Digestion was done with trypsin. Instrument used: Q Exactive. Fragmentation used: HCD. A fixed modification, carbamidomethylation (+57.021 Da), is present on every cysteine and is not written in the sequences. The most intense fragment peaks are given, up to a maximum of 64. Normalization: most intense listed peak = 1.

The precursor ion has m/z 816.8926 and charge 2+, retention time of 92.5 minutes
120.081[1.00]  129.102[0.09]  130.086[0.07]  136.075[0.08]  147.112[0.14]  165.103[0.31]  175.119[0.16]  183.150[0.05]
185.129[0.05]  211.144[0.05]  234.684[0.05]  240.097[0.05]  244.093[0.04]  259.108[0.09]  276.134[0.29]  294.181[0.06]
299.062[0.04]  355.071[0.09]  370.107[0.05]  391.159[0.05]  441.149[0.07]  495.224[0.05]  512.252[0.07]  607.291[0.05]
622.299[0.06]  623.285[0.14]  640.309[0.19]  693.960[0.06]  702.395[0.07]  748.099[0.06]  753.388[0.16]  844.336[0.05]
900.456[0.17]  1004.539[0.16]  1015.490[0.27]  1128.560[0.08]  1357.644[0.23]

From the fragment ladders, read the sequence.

Since the precursor at m/z 816.8926 has charge 2+, its neutral mass is 1631.771 Da.

y ions: C-terminus first, starting mass water plus a proton (19.018):
y1 147.112: +128.094 = K
y2 294.181: +147.069 = F
y 512.252: +218.071 = a gap that fits A + M(+15.99), or M + S (order open)
y 640.309: +128.057 = Q
y 753.388: +113.079 = L/I
y 900.456: +147.068 = F
y 1015.490: +115.034 = D
y 1128.560: +113.070 = L/I
y 1357.644: +229.084 = a gap that fits D + N (order open)
Taking the last y ion from MH+ leaves 275.13 = a gap that fits F + Q, or K + M(+15.99) (order open)

b ions: N-terminus first, starting mass one proton (1.007):
b2 276.134: +275.127 = a gap that fits F + Q, or K + M(+15.99) (order open)
b3 391.159: +115.025 = D

The complement of y 1128.560 lies 114.07 from b 391.159: N

Reading, N- to C-terminus: [275.127 Da]DNLDFLQ[218.071 Da]FK (unresolved stretches are given as masses). I and L are not distinguished.

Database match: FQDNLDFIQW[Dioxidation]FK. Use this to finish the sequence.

FQ weighs 275.127, for the gap of 275.127.
W[Dioxidation] weighs 218.069, for the gap of 218.071.
Its calculated mass is 1631.762 Da, and the precursor gives 1631.771.

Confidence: 0.90
Peak identities: Imm-F (120.081); y1-H2O (129.102); y1-NH3 (130.086); y1 (147.112); QD internal (244.093); b2-NH3 (259.108); b2 (276.134); y2 (294.181); b3 (391.159); y3-NH3 (495.224); y3 (512.252); FIQW[Dioxidation] internal (607.291); y4-H2O (622.299); y4-NH3 (623.285); y4 (640.309); y5 (753.388); y6 (900.456); y7 (1015.490); y8 (1128.560); y10 (1357.644)